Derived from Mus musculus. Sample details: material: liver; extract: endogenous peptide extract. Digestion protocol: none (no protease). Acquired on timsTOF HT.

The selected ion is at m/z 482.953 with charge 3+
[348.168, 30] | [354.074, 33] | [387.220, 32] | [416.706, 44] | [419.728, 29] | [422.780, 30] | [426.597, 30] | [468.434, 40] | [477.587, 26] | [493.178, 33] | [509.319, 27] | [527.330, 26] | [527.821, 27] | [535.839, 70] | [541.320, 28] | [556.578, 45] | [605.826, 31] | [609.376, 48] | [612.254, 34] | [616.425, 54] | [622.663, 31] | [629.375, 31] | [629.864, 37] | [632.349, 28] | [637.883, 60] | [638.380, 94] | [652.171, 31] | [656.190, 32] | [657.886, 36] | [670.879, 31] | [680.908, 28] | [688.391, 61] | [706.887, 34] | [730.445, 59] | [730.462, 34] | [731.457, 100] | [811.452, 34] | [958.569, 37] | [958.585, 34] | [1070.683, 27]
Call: ATGFININSLRLK
Estimated confidence: 90%
Formula: C65H111N19O18
Calculated mass: 1445.8354 Da
Intensity explained: 28%
Bonds covered: 5 of 12
From protein: Argininosuccinate synthase (Ass1, P16460)
Species: Mus musculus
Neutral mass: 1445.837 Da
Ion assignments: y5 (616.425), y6 +N (730.462), y9 +INI (1070.683), y9^2 (535.839), y10^2 +F (609.376), y11^2 +G (637.883), y9-NH3^2 (527.330), y11-NH3^2 (629.375), y11^2 iso1 (638.380)